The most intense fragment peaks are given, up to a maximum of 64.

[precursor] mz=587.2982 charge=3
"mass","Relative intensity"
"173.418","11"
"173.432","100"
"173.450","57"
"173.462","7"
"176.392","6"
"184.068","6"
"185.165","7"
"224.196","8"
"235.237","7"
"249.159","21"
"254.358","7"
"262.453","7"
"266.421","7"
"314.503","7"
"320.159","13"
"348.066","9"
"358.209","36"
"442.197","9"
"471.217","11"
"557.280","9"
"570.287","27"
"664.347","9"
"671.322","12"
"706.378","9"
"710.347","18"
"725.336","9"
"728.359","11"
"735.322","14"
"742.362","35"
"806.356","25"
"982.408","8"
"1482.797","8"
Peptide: (ac)-VNTNVSALIANNQM(ox)GR
Confidence: 0.40
Other possibilities: -
Peak identities: 471.217 is b4 | 557.280 is y5-CH4SO | 570.287 is b5 | 671.322 is y6-CH4SO | 710.347 is b7-H2O | 728.359 is b7 | 735.322 is y6 | 742.362 is y7-CH4SO | 806.356 is y7

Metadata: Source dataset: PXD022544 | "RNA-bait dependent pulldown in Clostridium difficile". Sample: Clostridioides difficile 630. Experimental condition: strain: 630; material: cell lysate; extract: RNA-bait pull-down eluate (streptavidin beads). Digest: trypsin. The measurements used Orbitrap Fusion as the mass spectrometer and HCD for fragmentation.